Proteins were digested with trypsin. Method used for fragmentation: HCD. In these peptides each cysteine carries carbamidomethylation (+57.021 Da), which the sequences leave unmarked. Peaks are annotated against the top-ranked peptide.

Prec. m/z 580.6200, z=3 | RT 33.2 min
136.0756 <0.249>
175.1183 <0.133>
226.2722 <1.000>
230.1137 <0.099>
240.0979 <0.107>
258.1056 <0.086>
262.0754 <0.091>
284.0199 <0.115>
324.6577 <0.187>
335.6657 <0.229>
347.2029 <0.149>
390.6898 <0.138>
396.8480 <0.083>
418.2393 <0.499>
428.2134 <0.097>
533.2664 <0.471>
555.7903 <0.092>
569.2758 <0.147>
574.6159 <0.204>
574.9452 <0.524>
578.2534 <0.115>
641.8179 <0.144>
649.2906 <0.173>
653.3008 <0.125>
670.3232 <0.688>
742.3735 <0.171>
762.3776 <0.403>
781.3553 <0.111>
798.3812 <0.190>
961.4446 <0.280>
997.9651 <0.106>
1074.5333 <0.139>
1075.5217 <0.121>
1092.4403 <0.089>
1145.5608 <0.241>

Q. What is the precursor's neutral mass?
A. In daltons, 1738.838, from (m/z − 1.00728) × 3.

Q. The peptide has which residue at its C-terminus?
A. Arginine [R].

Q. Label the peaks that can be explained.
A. 175.1183 y1; 347.2029 y3; 418.2393 y4; 533.2664 y5; 670.3232 y6; 335.6657 y6²⁺; 798.3812 y7; 961.4446 y8; 1074.5333 y9; 1145.5608 y10; 641.8179 y11²⁺; 258.1056 b2; 653.3008 y6-NH3; 781.3553 y7-NH3; 390.6898 y7-H2O²⁺; 240.0979 b2-H2O; 578.2534 b5-NH3; 649.2906 b6-NH3; 324.6577 b6-H2O²⁺; 762.3776 b7-NH3; 230.1137 a2; 574.6159 precursor-H2O³⁺; 574.9452 precursor-NH3³⁺; 136.0756 immonium Y

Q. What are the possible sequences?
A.
1. QELSHALYQHDAATR, 0.99